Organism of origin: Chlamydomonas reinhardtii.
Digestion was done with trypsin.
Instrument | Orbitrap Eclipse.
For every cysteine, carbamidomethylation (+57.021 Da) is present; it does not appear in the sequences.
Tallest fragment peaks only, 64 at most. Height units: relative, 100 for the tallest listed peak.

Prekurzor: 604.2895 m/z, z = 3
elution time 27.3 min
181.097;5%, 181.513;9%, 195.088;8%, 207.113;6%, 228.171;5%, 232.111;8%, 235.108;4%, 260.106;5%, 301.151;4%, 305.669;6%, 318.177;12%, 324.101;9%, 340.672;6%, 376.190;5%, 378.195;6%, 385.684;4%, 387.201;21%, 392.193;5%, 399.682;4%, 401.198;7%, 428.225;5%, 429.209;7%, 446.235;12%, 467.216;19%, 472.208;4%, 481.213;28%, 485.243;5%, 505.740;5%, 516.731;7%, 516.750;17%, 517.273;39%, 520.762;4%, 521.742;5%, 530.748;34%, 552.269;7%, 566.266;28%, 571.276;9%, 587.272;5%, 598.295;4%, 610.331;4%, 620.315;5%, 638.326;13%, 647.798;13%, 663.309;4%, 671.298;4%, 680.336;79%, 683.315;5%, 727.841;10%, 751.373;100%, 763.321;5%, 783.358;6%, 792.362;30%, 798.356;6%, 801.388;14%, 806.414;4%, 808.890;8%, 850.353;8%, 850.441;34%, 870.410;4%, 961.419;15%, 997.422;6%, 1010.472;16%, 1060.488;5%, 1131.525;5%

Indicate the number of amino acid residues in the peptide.
16 amino acid residues.

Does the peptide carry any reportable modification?
No modifications to list.

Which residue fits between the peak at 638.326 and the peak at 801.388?
Gap 163.062: tyrosine (Y), residue mass 163.063.

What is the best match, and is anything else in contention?
GHKDSIYCVAYAQNGK, near certain

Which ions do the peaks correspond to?
195.088: b2 | 207.113: int AY-CO | 232.111: int CV-CO | 235.108: int AY | 260.106: int CV | 301.151: y3-NH3 | 318.177: y3 | 324.101: int YC | 340.672: y6²⁺ | 376.190: y7²⁺ | 392.193: b7-H2O²⁺ | 401.198: b7²⁺ | 428.225: y4-H2O | 429.209: y4-NH3 | 446.235: y4 | 472.208: b8-H2O²⁺ | 481.213: b8²⁺ | 505.740: y9²⁺ | 517.273: y5 | 521.742: b9-H2O²⁺ | 530.748: b9²⁺ | 566.266: b10²⁺ | 587.272: y10²⁺ | 610.331: a6 | 620.315: b6-H2O | 638.326: b6 | 647.798: b11²⁺ | 663.309: y6-NH3 | 680.336: y6 | 683.315: b12²⁺ | 751.373: y7 | 801.388: b7 | 808.890: y14²⁺ | 850.441: y8 | 961.419: b8 | 1010.472: y9 | 1060.488: b9 | 1131.525: b10